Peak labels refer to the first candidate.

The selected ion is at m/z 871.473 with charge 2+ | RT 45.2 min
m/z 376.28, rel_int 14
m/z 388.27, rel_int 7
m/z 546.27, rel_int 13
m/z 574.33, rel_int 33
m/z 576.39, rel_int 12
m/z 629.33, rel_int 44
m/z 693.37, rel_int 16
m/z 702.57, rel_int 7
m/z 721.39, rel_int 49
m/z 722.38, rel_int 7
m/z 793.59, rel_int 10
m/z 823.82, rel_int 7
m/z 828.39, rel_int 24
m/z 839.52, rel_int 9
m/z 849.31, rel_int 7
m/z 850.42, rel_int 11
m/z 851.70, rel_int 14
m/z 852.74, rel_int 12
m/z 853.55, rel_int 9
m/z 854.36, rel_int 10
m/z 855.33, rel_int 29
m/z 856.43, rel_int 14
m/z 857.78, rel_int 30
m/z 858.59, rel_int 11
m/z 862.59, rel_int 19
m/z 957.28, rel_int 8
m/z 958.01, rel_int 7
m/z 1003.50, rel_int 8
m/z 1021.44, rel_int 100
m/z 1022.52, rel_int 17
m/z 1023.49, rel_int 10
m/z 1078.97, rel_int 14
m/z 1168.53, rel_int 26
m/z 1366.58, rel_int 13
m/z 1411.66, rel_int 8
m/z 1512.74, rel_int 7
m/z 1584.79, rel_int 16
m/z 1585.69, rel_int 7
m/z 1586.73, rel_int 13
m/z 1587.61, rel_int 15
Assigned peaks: 376.28 -> y1 +K[TMT6plex] | 576.39 -> y3 +AE | 1021.44 -> y7 | 1168.53 -> y8 +F | 1411.66 -> y10 +GW | 388.27 -> b2 +[TMT6plex]-TG | 574.33 -> b3 +W | 721.39 -> b4 +F | 1003.50 -> b7 +PAN | 1366.58 -> b10 +YAE | 546.27 -> a3 | 693.37 -> a4 | 862.59 -> precursor-H2O(2+) | 1022.52 -> y7+i
Sequence: [TMT6plex]-TGWFPANYAEK[TMT6plex]
Match confidence: firm
Other possibilities: nothing close
PTMs: a TMT 6/10/11-plex tag on the N-terminus and a TMT 6/10/11-plex tag on K11 | Calculated monoisotopic mass: 1740.9241 Da | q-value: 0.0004 | From protein: Intersectin-1 (Itsn1, Q9Z0R4) | Taxon: Mus musculus | Stretches of unproven order: P5-N7, A9-E10

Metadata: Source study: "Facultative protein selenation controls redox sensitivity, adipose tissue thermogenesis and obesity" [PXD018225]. Organism: Mus musculus. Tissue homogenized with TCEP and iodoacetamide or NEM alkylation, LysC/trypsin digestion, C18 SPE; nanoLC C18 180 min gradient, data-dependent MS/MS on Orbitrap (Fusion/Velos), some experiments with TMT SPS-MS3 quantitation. Enzyme used for proteolysis: trypsin. Instrument: LTQ Orbitrap Velos (fragmentation by CID). Fragment m/z values are accurate only to about 0.5.